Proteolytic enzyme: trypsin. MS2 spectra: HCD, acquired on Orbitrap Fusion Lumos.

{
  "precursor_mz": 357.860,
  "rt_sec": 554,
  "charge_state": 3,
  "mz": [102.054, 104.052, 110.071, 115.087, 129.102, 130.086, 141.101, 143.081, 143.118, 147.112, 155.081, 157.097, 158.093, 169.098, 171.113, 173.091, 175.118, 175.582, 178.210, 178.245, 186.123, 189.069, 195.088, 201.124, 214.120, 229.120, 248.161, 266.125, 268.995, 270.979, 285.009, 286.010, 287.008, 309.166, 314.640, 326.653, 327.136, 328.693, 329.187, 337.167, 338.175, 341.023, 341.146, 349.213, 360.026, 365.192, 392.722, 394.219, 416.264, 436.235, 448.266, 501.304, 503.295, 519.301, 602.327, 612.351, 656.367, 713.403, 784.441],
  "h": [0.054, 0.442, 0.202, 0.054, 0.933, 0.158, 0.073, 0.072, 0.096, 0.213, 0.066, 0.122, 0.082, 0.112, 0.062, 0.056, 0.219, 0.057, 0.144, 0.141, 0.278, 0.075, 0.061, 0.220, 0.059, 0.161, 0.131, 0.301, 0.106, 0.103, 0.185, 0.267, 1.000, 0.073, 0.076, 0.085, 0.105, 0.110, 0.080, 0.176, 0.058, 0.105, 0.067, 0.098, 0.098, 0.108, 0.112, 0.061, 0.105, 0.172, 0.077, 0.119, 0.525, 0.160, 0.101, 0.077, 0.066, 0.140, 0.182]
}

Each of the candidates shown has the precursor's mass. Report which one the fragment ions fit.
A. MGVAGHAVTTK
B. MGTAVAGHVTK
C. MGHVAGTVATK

MGVAGHAVTTK, listed as A.

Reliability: firm
Matched peaks:
| m/z | ion |
|---|---|
| 104.052 | imm(M) |
| 110.071 | imm(H) |
| 129.102 | y1-H2O |
| 130.086 | y1-NH3 |
| 147.112 | y1 |
| 189.069 | b2 |
| 248.161 | y2 |
| 266.125 | AGH internal |
| 328.693 | y6 2+ |
| 337.167 | AGHA internal |
| 349.213 | y3 |
| 392.722 | y8 2+ |
| 501.304 | y5-H2O |
| 656.367 | y6 |
| 713.403 | y7 |
| 784.441 | y8 |